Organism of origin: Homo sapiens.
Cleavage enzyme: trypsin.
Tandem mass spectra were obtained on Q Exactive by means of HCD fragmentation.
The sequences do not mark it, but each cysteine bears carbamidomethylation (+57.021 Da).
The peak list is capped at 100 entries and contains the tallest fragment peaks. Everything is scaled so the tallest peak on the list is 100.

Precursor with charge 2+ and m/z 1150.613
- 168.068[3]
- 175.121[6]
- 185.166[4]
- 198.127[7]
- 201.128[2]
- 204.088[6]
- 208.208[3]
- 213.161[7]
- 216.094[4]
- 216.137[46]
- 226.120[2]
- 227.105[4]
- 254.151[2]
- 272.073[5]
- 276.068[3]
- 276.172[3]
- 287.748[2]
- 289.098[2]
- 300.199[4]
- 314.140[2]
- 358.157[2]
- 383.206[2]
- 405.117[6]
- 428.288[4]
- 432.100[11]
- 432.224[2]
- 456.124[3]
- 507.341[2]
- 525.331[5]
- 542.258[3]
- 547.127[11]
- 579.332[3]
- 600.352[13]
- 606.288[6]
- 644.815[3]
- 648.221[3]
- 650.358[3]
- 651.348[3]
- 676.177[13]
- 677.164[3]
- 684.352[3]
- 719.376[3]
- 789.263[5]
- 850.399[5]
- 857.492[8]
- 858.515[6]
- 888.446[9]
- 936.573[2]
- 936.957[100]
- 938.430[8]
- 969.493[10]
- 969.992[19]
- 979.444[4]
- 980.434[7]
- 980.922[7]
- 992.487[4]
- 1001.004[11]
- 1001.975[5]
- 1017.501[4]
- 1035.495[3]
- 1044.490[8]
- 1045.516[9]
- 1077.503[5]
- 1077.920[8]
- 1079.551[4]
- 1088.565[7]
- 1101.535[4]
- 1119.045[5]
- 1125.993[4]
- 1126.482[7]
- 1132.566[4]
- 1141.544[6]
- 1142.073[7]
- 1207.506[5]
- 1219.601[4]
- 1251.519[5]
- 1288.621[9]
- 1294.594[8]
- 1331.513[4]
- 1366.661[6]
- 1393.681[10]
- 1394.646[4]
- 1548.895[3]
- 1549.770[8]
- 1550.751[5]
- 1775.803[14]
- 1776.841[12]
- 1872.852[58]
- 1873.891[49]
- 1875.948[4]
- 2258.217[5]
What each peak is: y1 at 175.12, a2 at 185.17, b2 at 213.16, b4 at 428.29, y3 at 432.22, b5 at 525.33, y5 at 606.29, y6 at 719.38, y7 at 850.40, y17^2+ at 936.96, y8 at 979.44, y18-17^2+ at 992.49, y18^2+ at 1001.00, y19-18^2+ at 1035.50, precursor-17^2+ at 1142.07, y11 at 1294.59, y12 at 1393.68, y14 at 1549.77
What it could be:
1. VLSKPPEGVVSEVEMLSSQER, very strong
Modifications: none | Elemental formula: C98H166N26O35S | Calculated monoisotopic mass: 2299.1730 Da | Cleavages seen: 13 of 20 | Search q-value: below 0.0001 | From protein: A-kinase anchor protein 12 (AKAP12, Q02952) | Neutral mass: 2299.211 Da | Order taken from the database: V1-L2, P6-E7, G8-V9, S11-V13, Q19-E20